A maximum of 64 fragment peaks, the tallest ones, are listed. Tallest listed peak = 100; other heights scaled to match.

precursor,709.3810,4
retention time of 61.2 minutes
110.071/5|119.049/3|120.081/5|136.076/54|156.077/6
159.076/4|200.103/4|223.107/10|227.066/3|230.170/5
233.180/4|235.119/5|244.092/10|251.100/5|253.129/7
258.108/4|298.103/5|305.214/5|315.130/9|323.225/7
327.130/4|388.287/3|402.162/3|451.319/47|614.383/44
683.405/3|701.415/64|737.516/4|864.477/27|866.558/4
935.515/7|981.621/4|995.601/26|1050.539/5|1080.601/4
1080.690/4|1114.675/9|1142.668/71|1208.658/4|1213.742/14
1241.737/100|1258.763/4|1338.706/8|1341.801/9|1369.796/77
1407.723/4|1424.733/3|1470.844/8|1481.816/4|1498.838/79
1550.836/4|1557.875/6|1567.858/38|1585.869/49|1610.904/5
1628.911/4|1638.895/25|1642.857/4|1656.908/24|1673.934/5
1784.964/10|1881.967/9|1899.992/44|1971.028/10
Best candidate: [+304.2071]-K[+304.2071]EEFVQESAQDAYSYK[+304.2071]
Chance of being right: 0.99
Other possibilities: nothing close
Monoisotopic mass: 2833.4956 Da
Matched intensity: 89%
Cleavages seen: 15 of 15
Organism: Rattus norvegicus
Precursor neutral mass: 2833.495 Da
Explained peaks: 451.319 -> y1, 614.383 -> y2, 701.415 -> y3, 864.477 -> y4, 935.515 -> y5, 1050.539 -> y6, 737.516 -> b1, 866.558 -> b2, 995.601 -> b3, 1142.668 -> b4, 1241.737 -> b5, 1369.796 -> b6, 1498.838 -> b7, 1585.869 -> b8, 1656.908 -> b9, 1784.964 -> b10, 1899.992 -> b11, 1971.028 -> b12, 683.405 -> y3-18, 1481.816 -> b7-17, 1567.858 -> b8-18, 1638.895 -> b9-18, 1881.967 -> b11-18, 1114.675 -> a4, 1213.742 -> a5, 1341.801 -> a6, 1470.844 -> a7, 1557.875 -> a8, 1628.911 -> a9, 159.076 -> internal SA, 200.103 -> internal AQ, 223.107 -> internal YS-28, 244.092 -> internal QD, 251.100 -> internal YS, 258.108 -> internal QE, 315.130 -> internal AQD, 402.162 -> internal SAQD, 120.081 -> immonium F, 136.076 -> immonium Y, 305.214 -> whole tag

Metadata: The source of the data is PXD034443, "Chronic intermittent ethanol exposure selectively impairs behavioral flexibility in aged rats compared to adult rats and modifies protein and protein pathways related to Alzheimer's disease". Species: Rattus norvegicus. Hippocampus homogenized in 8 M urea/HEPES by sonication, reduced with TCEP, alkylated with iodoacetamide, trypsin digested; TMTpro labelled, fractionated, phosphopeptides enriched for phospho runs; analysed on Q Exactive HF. Sample details: material: hippocampus; time: aged (70 weeks old at start); tmt mix: ethanol gavage and water gavage rats; fraction: 23. The peptides come from proteins digested with trypsin. The measurements were made on Q Exactive HF.